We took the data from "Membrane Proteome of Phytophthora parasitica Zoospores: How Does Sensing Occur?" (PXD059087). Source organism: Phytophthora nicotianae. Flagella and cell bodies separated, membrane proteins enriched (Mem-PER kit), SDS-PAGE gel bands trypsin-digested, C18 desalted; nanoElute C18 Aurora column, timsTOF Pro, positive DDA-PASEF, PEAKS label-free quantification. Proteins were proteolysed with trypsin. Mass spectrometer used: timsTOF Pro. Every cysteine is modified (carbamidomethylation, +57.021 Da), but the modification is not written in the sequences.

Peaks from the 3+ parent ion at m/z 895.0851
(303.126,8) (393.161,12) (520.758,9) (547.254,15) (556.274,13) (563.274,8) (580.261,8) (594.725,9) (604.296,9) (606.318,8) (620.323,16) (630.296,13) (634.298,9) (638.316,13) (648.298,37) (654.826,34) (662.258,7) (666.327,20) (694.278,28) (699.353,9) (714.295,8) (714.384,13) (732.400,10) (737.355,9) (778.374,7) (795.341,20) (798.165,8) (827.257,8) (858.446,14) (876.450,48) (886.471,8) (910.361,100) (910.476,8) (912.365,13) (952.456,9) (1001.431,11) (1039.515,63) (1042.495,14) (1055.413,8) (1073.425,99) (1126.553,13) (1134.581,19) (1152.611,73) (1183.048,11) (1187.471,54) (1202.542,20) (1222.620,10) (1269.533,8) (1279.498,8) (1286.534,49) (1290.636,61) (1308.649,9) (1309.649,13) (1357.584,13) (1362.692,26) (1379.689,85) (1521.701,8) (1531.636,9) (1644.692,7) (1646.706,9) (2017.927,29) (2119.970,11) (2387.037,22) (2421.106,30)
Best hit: VYGSGTTPLYLSSAVNYDTNAN(+0.98)SCK, probability 0.55 or VYGSGTTPLYLSSAVNYDTN(+0.98)ANSCK, probability 0.40
Protein: Uncharacterized protein (AM587_10004340, A0A0W8CW84)
Organism: Phytophthora nicotianae
Peak labels, assuming the first: b6-H2O = 547.254 | b7-H2O = 648.298 | y6 = 694.278 | y13-NH3^2 = 714.295 | y7 = 795.341 | b9-H2O = 858.446 | b9 = 876.450 | y8 = 910.361 | b10 = 1039.515 | y9-H2O = 1055.413 | y9 = 1073.425 | b11-H2O = 1134.581 | b11 = 1152.611 | y10 = 1187.471 | y23-NH3^2 = 1202.542 | y11 = 1286.534 | b13-H2O = 1308.649 | b13-H2O 13C = 1309.649 | y12 = 1357.584 | b14-H2O = 1379.689 | y14 = 1531.636 | y18 = 2017.927 | y23 = 2421.106